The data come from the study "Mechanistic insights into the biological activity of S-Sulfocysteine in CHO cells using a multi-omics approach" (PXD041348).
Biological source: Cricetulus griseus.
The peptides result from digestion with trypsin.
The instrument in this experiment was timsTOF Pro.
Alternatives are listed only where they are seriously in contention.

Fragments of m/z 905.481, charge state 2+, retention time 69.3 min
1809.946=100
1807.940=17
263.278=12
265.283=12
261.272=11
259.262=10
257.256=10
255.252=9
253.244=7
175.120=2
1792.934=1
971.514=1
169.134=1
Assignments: [(175.120, "y1 +R"), (971.514, "y8"), (1809.946, "precursor")]
Call: [TMTpro]-SSTASTPVTEQIER
Match probability: 60%
Alternative assignments: something unlisted (40%)
Observed mass: 1808.947 Da